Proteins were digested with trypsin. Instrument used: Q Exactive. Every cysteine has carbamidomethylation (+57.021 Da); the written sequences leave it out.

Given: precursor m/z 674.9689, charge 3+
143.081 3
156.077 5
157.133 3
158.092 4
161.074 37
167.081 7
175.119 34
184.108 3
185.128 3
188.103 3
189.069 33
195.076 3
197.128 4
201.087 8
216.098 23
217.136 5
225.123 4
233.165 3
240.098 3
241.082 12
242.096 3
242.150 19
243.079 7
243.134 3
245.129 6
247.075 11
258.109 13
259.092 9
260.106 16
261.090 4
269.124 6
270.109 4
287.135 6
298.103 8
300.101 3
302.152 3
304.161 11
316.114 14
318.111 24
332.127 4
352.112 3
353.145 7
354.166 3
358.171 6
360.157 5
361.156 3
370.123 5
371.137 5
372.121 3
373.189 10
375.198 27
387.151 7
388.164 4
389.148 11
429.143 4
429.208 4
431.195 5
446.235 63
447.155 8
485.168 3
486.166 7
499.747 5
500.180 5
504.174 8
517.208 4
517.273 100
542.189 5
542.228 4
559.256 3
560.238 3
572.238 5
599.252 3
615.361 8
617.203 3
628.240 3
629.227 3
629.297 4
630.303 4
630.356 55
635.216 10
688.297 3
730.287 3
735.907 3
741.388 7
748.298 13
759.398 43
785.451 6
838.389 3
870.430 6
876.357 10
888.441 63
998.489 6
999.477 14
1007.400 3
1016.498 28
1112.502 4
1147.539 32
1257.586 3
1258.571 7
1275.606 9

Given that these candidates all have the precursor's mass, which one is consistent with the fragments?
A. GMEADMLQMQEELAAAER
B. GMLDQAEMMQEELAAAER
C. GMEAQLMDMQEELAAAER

Selected: A, GMEADMLQMQEELAAAER.

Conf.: firm
Interpreted peaks: 143.08: int AA, 157.13: int LA-CO, 158.09: y1-NH3+, 161.07: a2+, 175.12: y1+, 185.13: int LA, 188.10: y3++, 189.07: b2+, 201.09: int EA, 217.14: int ML-CO, 225.12: int EL-H2O, 240.10: int QE-H2O, 241.08: int EE-H2O, 242.15: int LQ, 243.08: int ME-H2O, 243.13: int EL, 245.13: int ML, 247.08: int DM, 258.11: int QE, 259.09: int EE, 260.11: int QM, 261.09: int ME, 287.14: y2-NH3+, 298.10: int EAD-H2O, 300.10: b3-H2O+, 304.16: y2+, 316.11: int EAD, 318.11: b3+, 332.13: int MEA, 358.17: y3-NH3+, 360.16: int DML, 361.16: a4+, 371.14: b4-H2O+, 373.19: int MLQ, 375.20: y3+, 387.15: int QEE, 388.16: int QMQ, 389.15: b4+, 429.21: y4-NH3+, 431.20: int ADML, 446.24: y4+, 447.16: int MEAD, 486.17: b5-H2O+, 499.75: y9-H2O++, 504.17: b5+, 517.21: int QMQE, 517.27: y5+, 617.20: b6-H2O+, 629.30: y11-H2O++, 630.36: y6+, 635.22: b6+, 730.29: b7-H2O+, 741.39: y7-H2O+, 748.30: b7+, 759.40: y7+, 870.43: y8-H2O+, 876.36: b8+, 888.44: y8+, 998.49: y9-H2O+, 999.48: y9-NH3+, 1007.40: b9+, 1016.50: y9+, 1147.54: y10+, 1257.59: y11-H2O+, 1258.57: y11-NH3+, 1275.61: y11+